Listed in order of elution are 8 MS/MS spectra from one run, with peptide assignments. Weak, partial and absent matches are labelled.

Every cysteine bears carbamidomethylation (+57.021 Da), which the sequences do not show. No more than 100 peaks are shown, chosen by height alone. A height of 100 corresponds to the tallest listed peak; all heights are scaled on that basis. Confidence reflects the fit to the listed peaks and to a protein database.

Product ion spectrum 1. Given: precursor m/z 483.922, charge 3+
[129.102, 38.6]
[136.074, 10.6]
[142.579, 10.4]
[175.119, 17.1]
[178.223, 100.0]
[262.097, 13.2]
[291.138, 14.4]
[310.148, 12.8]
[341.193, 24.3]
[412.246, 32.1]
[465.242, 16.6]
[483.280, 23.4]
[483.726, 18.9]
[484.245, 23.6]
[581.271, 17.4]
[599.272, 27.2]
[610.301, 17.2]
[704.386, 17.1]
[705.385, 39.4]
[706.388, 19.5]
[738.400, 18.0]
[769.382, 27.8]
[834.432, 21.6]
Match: K(gg)FKYGIEEHGK (confidence 0.45); or KFK(gg)YGIEEHGK (confidence 0.40)
Taxon: Homo sapiens
Observed mass: 1448.744 Da
Assignments, assuming the first:
- y1-H2O, 129.102
- y7, 769.382
- y5, 599.272
- y3, 341.193
- b5, 738.400
- y5-H2O, 581.271
- y5-H2O++, 291.138
- Imm-Y, 136.074

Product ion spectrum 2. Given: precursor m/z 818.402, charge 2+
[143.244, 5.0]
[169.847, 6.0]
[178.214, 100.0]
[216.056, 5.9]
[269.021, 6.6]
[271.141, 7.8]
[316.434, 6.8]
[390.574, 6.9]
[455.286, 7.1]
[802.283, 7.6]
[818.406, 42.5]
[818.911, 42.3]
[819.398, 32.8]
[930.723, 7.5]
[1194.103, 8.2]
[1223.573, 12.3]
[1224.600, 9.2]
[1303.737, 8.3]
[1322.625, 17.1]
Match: AK(gg)VGELKDDDFER (confidence 0.60); or another sequence or form (confidence 0.40)
Observed mass: 1634.789 Da
Assignments:
- parent++, 818.406
- parent++ iso1, 818.911
- y11, 1322.625
- y10, 1223.573

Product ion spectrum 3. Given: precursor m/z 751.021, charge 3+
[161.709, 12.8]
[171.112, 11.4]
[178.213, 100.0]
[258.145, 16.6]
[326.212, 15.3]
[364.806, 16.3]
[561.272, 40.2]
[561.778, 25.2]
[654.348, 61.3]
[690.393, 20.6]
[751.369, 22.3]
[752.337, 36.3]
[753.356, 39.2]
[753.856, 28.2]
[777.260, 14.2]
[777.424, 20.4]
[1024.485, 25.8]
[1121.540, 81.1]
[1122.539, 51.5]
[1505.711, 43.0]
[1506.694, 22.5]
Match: VASMAQSAPSEAPSCSPFGK(gg)K (confidence 0.90)
Elemental formula: C94H151N27O33S2
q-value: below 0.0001
Taxon: Homo sapiens
Observed mass: 2250.041 Da
Assignments:
- y9, 1121.540
- y9 iso1, 1122.539
- y13, 1505.711
- y9++, 561.272
- y13++, 753.356
- y13++ iso1, 753.856
- y8, 1024.485
- y9++ iso1, 561.778
- y5, 690.393
- y6, 777.424
- b3, 258.145
- b2, 171.112

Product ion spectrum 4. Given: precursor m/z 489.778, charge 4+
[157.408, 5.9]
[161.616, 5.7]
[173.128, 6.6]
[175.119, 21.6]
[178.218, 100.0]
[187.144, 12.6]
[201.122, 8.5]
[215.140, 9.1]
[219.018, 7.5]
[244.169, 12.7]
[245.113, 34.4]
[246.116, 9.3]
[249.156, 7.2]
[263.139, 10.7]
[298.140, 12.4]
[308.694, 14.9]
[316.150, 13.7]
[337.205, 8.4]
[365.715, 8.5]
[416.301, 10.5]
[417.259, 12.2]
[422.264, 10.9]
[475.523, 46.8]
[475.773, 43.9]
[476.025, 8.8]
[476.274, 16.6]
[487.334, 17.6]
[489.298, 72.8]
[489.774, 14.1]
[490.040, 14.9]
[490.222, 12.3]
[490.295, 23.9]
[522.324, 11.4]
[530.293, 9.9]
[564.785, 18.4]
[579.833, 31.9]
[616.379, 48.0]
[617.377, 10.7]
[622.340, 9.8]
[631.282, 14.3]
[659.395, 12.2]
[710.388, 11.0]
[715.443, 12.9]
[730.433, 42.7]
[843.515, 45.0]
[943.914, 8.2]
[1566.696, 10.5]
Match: SK(gg)QEALKNDLVEALKR (confidence 0.65); or SKQEALK(gg)NDLVEALKR (confidence 0.25)
Taxon: Homo sapiens
Observed mass: 1955.083 Da
Assignments, assuming the first:
- y5, 616.379
- y1, 175.119
- b9++, 564.785
- y4, 487.334
- y5++, 308.694
- parent++++, 489.774
- y6, 715.443
- y4++, 244.169
- y5 iso1, 617.377
- y3, 416.301

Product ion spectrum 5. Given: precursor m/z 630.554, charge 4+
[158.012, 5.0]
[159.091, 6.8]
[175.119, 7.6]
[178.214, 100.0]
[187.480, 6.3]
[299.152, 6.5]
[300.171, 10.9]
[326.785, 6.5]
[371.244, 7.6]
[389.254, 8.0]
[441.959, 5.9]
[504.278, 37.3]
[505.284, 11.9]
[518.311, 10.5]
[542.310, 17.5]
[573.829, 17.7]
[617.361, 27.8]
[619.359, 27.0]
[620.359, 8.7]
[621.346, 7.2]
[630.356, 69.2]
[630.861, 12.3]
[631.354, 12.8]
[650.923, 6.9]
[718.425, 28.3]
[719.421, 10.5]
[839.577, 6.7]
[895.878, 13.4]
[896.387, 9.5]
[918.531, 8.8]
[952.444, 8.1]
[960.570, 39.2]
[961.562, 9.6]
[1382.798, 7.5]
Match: GCACAQK(gg)QLHFMDQLLDTIR (confidence 0.60); or another sequence or form (confidence 0.40)
Observed mass: 2518.187 Da
Assignments:
- y4, 504.278
- y5, 617.361
- y4 iso1, 505.284
- y3, 389.254
- y1, 175.119
- y3-H2O, 371.244
- internal K(gg)QLH, 621.346

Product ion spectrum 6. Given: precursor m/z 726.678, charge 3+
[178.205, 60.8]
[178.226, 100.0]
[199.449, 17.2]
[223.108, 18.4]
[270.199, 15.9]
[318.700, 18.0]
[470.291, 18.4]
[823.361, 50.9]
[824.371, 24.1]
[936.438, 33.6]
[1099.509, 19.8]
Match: DCFK(gg)TIISYIDEQFER (confidence 0.60); or another sequence or form (confidence 0.40)
Observed mass: 2177.012 Da
Assignments:
- y6, 823.361
- y7, 936.438
- y6 iso1, 824.371
- y8, 1099.509

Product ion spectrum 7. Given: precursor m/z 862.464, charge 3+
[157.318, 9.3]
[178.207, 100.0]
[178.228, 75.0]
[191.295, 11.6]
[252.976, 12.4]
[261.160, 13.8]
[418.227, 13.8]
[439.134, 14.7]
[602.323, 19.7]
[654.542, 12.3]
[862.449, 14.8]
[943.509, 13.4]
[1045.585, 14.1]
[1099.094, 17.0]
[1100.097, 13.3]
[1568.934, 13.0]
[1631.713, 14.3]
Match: FLQPVQK(gg)IDMNLTDLLGELQR (confidence 0.60); or another sequence or form (confidence 0.40)
Observed mass: 2584.370 Da
Assignments:
- y5, 602.323
- y18++, 1099.094
- b2, 261.160
- y8, 943.509

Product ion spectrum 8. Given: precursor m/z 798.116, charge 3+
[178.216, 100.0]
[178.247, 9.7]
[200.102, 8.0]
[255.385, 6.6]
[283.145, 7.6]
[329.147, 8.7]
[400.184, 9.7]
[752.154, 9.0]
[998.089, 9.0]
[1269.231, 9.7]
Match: AAGAEPDSILKPELLSAIEK(gg)LL (confidence 0.55); or AAGAEPDSILK(gg)PELLSAIEKLL (confidence 0.05); or another sequence or form (confidence 0.40)
Observed mass: 2391.326 Da
Assignments, assuming the first:
- b5, 400.184
- b3, 200.102

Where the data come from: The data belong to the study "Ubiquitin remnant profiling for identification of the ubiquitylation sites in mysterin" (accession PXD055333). Biological source: Homo sapiens. The sample: strain: HEK293T; material: cells; genotype: mysterin wild type overexpression; extract: K-ε-GG ubiquitin remnant peptide enrichment. Proteins were subjected to digestion with trypsin. MS/MS on Orbitrap Fusion Lumos, fragmentation by HCD.